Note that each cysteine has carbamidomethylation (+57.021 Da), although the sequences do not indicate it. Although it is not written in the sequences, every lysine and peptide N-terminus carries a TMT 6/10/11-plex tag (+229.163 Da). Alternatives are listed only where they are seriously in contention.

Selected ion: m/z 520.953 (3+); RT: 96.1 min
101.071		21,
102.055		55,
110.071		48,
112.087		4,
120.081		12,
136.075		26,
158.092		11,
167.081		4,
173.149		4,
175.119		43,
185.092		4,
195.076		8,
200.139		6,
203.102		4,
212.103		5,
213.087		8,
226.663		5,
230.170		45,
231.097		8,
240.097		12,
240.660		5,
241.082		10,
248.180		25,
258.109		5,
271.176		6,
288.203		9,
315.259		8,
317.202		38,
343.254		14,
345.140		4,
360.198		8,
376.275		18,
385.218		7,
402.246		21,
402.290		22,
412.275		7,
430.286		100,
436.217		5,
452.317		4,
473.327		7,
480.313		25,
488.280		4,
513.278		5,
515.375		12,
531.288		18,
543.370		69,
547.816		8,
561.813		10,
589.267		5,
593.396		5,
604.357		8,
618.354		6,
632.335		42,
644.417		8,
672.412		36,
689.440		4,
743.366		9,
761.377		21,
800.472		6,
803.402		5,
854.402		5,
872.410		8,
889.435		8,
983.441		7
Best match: SLLEQETENLR - 99%
Mods: only the fixed ones; Calculated mass: 1559.8358 Da; Matched intensity: 69%; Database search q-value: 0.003; Protein match: RB1-inducible coiled-coil protein 1 (Rb1cc1, Q9ESK9); Location: 1087-1097; Protein's organism: Mus musculus; Neutral mass: 1559.837 Da; Order not fixed by the main ion series: none
Labelled peaks:
430.286  b2
543.370  b3
102.055  immonium E
230.170  tag ion
175.119  y1
632.335  y5
317.202  b1
672.412  b4
402.290  a2
402.246  y3
101.071  immonium Q
761.377  y6
531.288  y4
515.375  a3
240.097  internal EQ-H2O
158.092  y1-NH3
288.203  y2
743.366  y6-H2O
889.435  y7
872.410  y7-NH3
644.417  a4
213.087  internal ET-H2O
231.097  internal ET
385.218  y3-NH3
412.275  b2-H2O
800.472  b5
271.176  y2-NH3
513.278  y4-H2O
436.217  y7-H2O^2+
258.109  internal EQ
345.140  internal TEN
112.087  immonium R-NH3
203.102  internal ET-CO
Probable second peptide in the scan: IHLYTLNDNAR, charge 3, m/z 520.29; its peaks: y3 360.198, b2 480.313, y5 589.267, b3 593.396, y7 803.402

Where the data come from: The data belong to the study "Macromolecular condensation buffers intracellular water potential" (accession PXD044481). The sample derives from Mus musculus. Recorded for this sample: material: primary lung fibroblasts; tmt channels: control, hypoosmotic, hyperosmotic, low temperature, high temperature (duplicates) mixed in one run. Proteolysis: trypsin. Fragmentation by HCD; spectra measured on Q Exactive.